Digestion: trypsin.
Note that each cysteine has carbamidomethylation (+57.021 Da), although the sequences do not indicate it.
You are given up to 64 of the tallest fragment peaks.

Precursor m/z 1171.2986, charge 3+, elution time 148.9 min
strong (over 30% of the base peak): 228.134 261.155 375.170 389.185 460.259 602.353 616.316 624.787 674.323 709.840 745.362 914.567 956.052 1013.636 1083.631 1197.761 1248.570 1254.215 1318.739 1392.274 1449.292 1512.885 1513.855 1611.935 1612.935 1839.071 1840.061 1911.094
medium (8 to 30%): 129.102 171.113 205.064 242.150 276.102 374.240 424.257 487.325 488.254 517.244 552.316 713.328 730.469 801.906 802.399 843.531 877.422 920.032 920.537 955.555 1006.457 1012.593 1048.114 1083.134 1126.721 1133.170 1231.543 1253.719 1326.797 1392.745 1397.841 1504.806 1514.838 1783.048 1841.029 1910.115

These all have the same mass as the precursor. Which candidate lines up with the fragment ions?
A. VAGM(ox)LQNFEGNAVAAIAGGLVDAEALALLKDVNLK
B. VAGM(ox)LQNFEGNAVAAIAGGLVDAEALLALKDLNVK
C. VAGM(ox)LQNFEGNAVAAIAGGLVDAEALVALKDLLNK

The answer is C. Matching b and y ions: 22 for A, 21 for B and 26 for C.

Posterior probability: 99%
Peak labels:
914.57 y8
375.17 b4
228.13 b3
1840.06 y18 13C
1083.63 y22^2 13C
1013.64 y9
261.16 y2
1254.22 y26^2 13C
616.32 b6
1612.94 y15 13C
1197.76 y11
1248.57 b12
956.05 y19^2 13C
602.35 y5
1611.94 y15
460.26 a5
389.19 internal-M(ox)LQ
1839.07 y18
843.53 y7
1126.72 y10
1910.12 y19
1397.84 y13
487.33 y4
276.10 internal-AGM(ox)
488.25 b5
1083.13 y22^2
713.33 b7-17
920.54 y18^2 13C
205.06 internal-GM(ox)
1326.80 y12
242.15 internal-LQ
955.56 y19^2
1253.72 y26^2
877.42 b8
1231.54 b12-17
552.32 b6-64
374.24 y3
171.11 b2
129.10 y1-18
920.03 y18^2
1006.46 b9
424.26 b5-64